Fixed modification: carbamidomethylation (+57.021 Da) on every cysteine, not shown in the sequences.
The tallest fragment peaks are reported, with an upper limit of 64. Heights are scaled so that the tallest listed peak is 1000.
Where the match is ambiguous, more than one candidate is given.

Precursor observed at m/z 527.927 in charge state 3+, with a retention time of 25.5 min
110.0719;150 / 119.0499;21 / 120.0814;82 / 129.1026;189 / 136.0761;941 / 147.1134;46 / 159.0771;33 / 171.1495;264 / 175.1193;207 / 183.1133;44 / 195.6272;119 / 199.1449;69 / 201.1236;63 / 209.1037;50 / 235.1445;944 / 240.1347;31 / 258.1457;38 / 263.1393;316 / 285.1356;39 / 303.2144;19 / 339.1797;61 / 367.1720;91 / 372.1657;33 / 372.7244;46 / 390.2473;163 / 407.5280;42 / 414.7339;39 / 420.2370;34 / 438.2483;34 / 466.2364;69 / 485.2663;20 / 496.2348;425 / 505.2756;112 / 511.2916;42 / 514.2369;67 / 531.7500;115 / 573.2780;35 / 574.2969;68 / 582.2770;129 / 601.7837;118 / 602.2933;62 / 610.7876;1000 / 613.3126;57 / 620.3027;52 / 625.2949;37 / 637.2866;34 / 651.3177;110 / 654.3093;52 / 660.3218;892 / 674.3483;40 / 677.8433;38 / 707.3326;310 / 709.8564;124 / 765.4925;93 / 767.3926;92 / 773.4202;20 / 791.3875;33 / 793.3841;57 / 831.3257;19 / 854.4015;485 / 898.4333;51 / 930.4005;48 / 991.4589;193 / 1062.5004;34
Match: YVVGTAHFSDDSKR (0.99)
Calculated mass: 1580.7583 Da
Share of listed intensity explained: 84%
Bonds covered: 13 of 13
Protein's organism: Homo sapiens
Order taken from the database: none
Marked peaks: {"H immonium": 110.0719, "F immonium": 120.0814, "Y immonium": 136.0761, "internal GT": 159.0771, "internal VV-CO": 171.1495, "y1": 175.1193, "y3(2+)": 195.6272, "internal VV": 199.1449, "internal AH": 209.1037, "a2": 235.1445, "internal VGT-H2O": 240.1347, "internal VGT": 258.1457, "b2": 263.1393, "internal HF": 285.1356, "y2": 303.2144, "internal GTAH": 367.1720, "internal HFS": 372.1657, "y3": 390.2473, "y11(3+)": 407.5280, "y8(2+)": 496.2348, "y4": 505.2756, "y9(2+)": 531.7500, "y10(2+)": 582.2770, "y11-H2O(2+)": 601.7837, "y5-H2O": 602.2933, "y11(2+)": 610.7876, "y5": 620.3027, "y12-H2O(2+)": 651.3177, "y12(2+)": 660.3218, "y6": 707.3326, "y13(2+)": 709.8564, "prec(2+)": 791.3875, "y7": 854.4015, "y8": 991.4589, "y9": 1062.5004}

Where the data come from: Organism: Homo sapiens. Fragmentation technique: HCD.